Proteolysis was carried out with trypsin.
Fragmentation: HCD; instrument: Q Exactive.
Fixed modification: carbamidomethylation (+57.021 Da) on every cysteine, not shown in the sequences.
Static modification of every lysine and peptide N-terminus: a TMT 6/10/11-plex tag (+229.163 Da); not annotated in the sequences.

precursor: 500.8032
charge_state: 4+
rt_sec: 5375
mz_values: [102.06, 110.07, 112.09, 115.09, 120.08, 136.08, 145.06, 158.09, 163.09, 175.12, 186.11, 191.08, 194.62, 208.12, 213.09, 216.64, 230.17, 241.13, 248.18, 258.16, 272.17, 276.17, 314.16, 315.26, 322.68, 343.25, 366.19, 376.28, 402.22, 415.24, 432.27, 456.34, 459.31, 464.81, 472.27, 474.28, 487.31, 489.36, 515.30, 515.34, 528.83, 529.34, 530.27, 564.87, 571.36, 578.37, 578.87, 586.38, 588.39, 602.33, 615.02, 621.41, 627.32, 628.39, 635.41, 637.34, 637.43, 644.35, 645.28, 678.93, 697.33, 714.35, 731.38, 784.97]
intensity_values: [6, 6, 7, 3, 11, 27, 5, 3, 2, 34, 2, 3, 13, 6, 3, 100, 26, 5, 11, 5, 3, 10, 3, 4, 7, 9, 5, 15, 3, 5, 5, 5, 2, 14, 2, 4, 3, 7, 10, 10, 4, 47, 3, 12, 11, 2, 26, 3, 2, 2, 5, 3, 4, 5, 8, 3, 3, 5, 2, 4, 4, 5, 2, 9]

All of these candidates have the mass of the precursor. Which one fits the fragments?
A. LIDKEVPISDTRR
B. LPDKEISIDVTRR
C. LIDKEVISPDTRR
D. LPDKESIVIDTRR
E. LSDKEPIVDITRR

It's C: LIDKEVISPDTRR.

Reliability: secure, 99%
Peak assignments:
m/z 175.12: y1
m/z 432.27: y3
m/z 216.64: y3++
m/z 644.35: y5
m/z 322.68: y5++
m/z 731.38: y6
m/z 366.19: y6++
m/z 472.27: y8++
m/z 343.25: b1
m/z 456.34: b2
m/z 571.36: b3
m/z 464.81: b4++
m/z 529.34: b5++
m/z 578.87: b6++
m/z 635.41: b7++
m/z 678.93: b8++
m/z 784.97: b10++
m/z 158.09: y1-NH3
m/z 415.24: y3-NH3
m/z 208.12: y3-NH3++
m/z 530.27: y4-NH3
m/z 627.32: y5-NH3
m/z 314.16: y5-NH3++
m/z 714.35: y6-NH3
m/z 315.26: a1
m/z 213.09: internal PD
m/z 258.16: internal TR
m/z 459.31: internal KE-CO
m/z 487.31: internal KE
m/z 586.38: internal IDK
m/z 602.33: internal DKE
m/z 102.06: imm E
m/z 112.09: imm R-NH3
m/z 230.17: intact tag